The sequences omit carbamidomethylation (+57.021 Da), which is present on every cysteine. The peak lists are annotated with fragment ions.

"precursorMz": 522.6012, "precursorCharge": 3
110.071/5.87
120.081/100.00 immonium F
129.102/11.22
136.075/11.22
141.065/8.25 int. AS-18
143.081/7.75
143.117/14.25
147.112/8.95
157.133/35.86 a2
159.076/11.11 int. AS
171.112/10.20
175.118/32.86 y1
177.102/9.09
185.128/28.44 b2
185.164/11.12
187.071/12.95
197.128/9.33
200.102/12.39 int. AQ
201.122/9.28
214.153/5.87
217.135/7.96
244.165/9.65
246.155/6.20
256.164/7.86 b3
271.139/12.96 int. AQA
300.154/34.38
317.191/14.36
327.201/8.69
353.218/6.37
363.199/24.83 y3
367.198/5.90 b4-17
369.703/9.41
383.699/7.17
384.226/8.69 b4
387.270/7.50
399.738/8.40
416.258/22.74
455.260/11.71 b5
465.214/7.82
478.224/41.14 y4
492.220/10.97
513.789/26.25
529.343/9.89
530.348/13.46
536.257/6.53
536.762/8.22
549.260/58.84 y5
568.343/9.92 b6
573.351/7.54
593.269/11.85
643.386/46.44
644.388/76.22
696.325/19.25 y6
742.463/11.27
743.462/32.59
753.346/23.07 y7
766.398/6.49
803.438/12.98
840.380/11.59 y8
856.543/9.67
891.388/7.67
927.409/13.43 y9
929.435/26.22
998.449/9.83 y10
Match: ALAQALASSGFADTSR
Reliability: confident, 99%
Also possible: n/a
PTMs: none
Chemical formula: C66H108N20O24
Calculated mass: 1564.7845 Da
Share of listed intensity explained: 45%
Backbone bonds with an ion: 13 of 15
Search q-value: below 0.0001
Measured neutral mass: 1564.782 Da
Order taken from the database: A1-L2, T14-S15
Likely interfering peptide: ADLVNLVAAR, charge 2, m/z 521.31; its peaks: 187.071 b2 | 246.155 y2 | 300.154 b3 | 317.191 y3 | 416.258 y4 | 529.343 y5 | 643.386 y6

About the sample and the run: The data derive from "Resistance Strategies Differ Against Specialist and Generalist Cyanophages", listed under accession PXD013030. The sample: organism: Synechococcus; treatment: cyanophage infection. The peptides come from proteins digested with trypsin. The instrument was Q Exactive, and the fragmentation method was HCD.